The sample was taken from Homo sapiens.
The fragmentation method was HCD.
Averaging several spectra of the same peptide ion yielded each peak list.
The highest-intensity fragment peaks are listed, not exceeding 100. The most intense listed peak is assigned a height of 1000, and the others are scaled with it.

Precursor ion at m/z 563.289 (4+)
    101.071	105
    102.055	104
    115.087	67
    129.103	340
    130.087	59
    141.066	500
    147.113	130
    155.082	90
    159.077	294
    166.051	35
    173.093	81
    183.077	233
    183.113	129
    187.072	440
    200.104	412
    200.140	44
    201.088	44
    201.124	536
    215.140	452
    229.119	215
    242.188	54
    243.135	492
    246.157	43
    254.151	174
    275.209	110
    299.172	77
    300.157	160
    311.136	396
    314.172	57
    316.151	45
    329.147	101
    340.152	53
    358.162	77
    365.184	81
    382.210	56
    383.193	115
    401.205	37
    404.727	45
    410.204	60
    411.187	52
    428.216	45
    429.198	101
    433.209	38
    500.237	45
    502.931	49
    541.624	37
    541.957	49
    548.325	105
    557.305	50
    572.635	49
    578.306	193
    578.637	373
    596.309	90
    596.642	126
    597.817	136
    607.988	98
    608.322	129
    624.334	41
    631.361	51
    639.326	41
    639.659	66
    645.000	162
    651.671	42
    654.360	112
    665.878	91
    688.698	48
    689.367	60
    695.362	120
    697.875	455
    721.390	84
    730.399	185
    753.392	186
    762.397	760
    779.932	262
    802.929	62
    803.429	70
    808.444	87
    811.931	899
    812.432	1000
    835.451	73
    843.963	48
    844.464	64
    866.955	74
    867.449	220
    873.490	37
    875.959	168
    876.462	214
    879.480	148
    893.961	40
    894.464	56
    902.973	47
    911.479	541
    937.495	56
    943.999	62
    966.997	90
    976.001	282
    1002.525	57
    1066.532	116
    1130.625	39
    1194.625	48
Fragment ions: Imm-Q = 101.071; Imm-E = 102.055; y1-H2O = 129.103; y1-NH3 = 130.087; y1 = 147.113; a2 = 159.077; internal-EA-CO = 173.093; internal-EA-H2O = 183.077; internal-SL-H2O = 183.113; b2 = 187.072; internal-AQ = 200.104; internal-EA = 201.088; internal-SL = 201.124; internal-LE-CO = 215.140; internal-DL = 229.119; internal-LK = 242.188; internal-LE = 243.135; y2 = 275.209; internal-AQV = 299.172; b3 = 300.157; internal-EAQ-H2O = 311.136; internal-LEA = 314.172; internal-VES = 316.151; internal-EAQ = 329.147; internal-DLE-H2O = 340.152; internal-DLE = 358.162; a4 = 401.205; y6^2 = 404.727; b4-H2O = 411.187; internal-EAQV = 428.216; b4 = 429.198; b5 = 500.237; y13^3 = 541.624; y13^3+i = 541.957; y4 = 548.325; y9^2 = 597.817; y15^3 = 607.988; y15^3+i = 608.322; y5-CH4SO = 631.361; y10^2 = 654.360; y11-CH4SO^2 = 665.878; y17^3 = 688.698; y11-NH3^2 = 689.367; y5 = 695.362; y11^2 = 697.875; y12-CH4SO^2 = 730.399; y12-H2O^2 = 753.392; y12^2 = 762.397; y13-CH4SO^2 = 779.932; y13-H2O^2 = 802.929; y13-H2O^2+i = 803.429; y6 = 808.444; y13^2 = 811.931; y13^2+i = 812.432; y14-CH4SO^2 = 843.963; y14-CH4SO^2+i = 844.464; y14-H2O^2 = 866.955; y14-NH3^2 = 867.449; y7-CH4SO = 873.490; y14^2 = 875.959; y14^2+i = 876.462; y15-CH4SO^2 = 879.480; y15-NH3^2 = 902.973; y15^2 = 911.479; y7 = 937.495; y16-CH4SO^2 = 943.999; y16-H2O^2 = 966.997; y16^2 = 976.001; y8-CH4SO = 1002.525; y8 = 1066.532; y9-CH4SO = 1130.625; y9 = 1194.625
Suggested sequence: ADLEAQVESLKEELM(ox)C(cam)LKK, probability 0.99
Modified residues: oxidation on M15 and carbamidomethylation on C16; Calculated monoisotopic mass: 2249.1283 Da; Cleavages seen: 16 of 18; Order not shown by the fragments: A1-D2, C16-L17